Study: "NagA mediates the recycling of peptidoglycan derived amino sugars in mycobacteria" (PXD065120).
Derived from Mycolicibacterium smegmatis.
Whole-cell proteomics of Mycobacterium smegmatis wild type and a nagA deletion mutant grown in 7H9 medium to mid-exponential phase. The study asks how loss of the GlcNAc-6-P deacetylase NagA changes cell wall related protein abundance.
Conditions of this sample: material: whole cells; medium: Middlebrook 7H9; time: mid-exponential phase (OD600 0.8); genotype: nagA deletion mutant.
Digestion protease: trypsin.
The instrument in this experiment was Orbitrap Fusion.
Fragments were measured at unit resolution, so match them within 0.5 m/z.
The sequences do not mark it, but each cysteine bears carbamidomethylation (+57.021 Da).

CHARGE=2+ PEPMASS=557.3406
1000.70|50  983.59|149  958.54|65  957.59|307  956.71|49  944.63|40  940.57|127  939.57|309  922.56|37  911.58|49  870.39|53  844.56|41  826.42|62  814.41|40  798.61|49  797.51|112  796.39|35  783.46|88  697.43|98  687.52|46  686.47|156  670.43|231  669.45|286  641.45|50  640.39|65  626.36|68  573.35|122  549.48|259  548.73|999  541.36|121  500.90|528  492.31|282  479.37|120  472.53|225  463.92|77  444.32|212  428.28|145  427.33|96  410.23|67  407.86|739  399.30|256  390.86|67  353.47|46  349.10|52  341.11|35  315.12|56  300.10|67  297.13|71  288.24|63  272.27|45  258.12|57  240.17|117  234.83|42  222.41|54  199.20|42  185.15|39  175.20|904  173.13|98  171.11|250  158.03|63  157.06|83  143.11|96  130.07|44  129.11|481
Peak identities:
* 143.11 = a2
* 157.06 = y1-H2O
* 171.11 = b2
* 175.20 = y1
* 272.27 = a3
* 300.10 = b3
* 407.86 = y6^2+
* 410.23 = b4-H2O
* 427.33 = y3-NH3
* 428.28 = b4
* 444.32 = y3
* 472.53 = y7^2+
* 500.90 = y8^2+
* 541.36 = b5
* 548.73 = p-H2O^2+
* 573.35 = y4
* 669.45 = y5-NH3
* 670.43 = b6
* 686.47 = y5
* 687.52 = y5 iso1
* 783.46 = b7
* 797.51 = y6-NH3
* 798.61 = y6-NH3 iso1
* 911.58 = a8
* 922.56 = b8-NH3
* 939.57 = b8
* 940.57 = b8 iso1
* 983.59 = y8-NH3
* 1000.70 = y8
Shortlist:
* IGEKLELRR, probability 99%
Modified residues: none
Elemental formula: C48H88N16O14
Precursor mass error: +0.0 ppm
Intensity explained: 65%
Bonds covered: 8 of 8
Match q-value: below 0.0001
Source protein: Elongation factor Ts (tsf, A0QVB9)
Order not shown by the fragments: none